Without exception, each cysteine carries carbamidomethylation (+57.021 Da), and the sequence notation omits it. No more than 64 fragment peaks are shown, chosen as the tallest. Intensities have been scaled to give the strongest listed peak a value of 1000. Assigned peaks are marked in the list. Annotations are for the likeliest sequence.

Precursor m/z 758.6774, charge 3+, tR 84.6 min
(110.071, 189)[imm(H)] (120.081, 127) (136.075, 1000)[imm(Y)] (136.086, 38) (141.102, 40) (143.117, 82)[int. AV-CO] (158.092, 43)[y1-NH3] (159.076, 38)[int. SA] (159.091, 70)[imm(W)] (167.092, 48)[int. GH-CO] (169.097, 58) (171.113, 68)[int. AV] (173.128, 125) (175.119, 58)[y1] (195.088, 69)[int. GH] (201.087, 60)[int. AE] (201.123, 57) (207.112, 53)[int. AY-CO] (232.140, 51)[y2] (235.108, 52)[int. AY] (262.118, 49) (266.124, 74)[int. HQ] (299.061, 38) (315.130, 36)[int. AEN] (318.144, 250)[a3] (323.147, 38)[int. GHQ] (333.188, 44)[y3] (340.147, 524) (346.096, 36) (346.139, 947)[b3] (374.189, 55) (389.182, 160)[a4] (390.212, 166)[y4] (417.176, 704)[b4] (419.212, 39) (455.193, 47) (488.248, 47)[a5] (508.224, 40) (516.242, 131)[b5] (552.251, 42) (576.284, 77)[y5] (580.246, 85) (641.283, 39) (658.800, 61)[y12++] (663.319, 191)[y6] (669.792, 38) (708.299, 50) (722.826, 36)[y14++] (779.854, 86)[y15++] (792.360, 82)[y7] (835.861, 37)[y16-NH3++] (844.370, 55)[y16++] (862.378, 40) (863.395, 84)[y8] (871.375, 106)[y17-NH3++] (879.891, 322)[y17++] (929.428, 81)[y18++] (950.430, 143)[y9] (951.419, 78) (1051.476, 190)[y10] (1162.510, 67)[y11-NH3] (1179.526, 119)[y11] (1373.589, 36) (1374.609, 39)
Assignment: (pyro)-QAYAVAENAGHQTSAESWGTGR
Match probability: 99%
Chemical formula: C96H140N30O35 | Calculated monoisotopic mass: 2273.0097 Da | Error: +0.3 ppm | Share of listed intensity explained: 78% | Bond coverage: 18 of 21 | Protein: L2 (DASC09_023710, A0AAV5QK44) | Observed mass: 2273.010 Da | Residues the ladder does not order: Q1-Y3, A9-G10

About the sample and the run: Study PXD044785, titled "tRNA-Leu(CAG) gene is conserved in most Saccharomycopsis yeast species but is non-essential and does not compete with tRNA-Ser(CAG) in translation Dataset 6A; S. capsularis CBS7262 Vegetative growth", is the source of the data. Sample organism: Saccharomycopsis capsularis. Sample details: strain: CBS7262; material: cells; time: vegetative growth, 3 days; medium: YPD agar. The protease here was trypsin. MS2 spectra: HCD, acquired on Q Exactive.